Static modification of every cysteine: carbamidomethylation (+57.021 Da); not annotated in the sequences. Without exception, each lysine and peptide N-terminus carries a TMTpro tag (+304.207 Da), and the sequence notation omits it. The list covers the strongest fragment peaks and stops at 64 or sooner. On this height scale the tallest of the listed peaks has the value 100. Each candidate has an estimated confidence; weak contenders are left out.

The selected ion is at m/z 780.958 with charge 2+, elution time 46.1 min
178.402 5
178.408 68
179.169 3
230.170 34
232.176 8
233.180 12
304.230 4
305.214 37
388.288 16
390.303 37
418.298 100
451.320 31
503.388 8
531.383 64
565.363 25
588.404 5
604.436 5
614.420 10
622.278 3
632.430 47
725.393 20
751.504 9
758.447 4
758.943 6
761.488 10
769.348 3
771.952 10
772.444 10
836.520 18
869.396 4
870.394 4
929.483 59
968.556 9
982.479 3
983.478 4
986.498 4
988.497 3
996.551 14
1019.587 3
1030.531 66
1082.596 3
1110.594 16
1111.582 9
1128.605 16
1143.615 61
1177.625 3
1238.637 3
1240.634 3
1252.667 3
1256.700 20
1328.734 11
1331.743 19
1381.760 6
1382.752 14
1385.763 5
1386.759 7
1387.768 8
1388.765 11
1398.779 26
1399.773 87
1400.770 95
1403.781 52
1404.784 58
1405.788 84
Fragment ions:
305.21 tag ion
390.30 a(1)
418.30 b(1)
451.32 y(1)
503.39 a(2)
531.38 b(2)
565.36 y(2)
604.44 a(3)
614.42 b(3)-H2O
632.43 b(3)
725.39 y(3)
761.49 b(4)-H2O
771.95 p-H2O²⁺
772.44 p-NH3²⁺
836.52 b(5)
929.48 y(5)
968.56 a(6)
996.55 b(6)
1030.53 y(6)
1082.60 a(7)
1110.59 b(7)
1143.62 y(7)
Best match: LLTFGCNK, probability 99%
Mods: only the fixed ones; Molecular formula: C58[13C]14H119N13[15N]4O18S; Share of listed intensity explained: 47%; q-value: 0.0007; Protein: Serine/threonine-protein kinase Nek9 (NEK9, Q8TD19); Protein positions: 618-625; Measured neutral mass: 1559.901 Da; Order not shown by the fragments: F4-G5

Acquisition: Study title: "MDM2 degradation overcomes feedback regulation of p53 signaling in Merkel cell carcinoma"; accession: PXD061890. Sample species: Homo sapiens. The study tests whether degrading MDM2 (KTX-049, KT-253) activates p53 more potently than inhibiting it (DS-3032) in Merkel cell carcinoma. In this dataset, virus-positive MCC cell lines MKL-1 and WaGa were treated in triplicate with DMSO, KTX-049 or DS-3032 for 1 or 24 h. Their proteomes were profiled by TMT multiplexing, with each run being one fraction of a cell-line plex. Proteolysis: trypsin. Spectra from Orbitrap Fusion Lumos, fragmentation method HCD.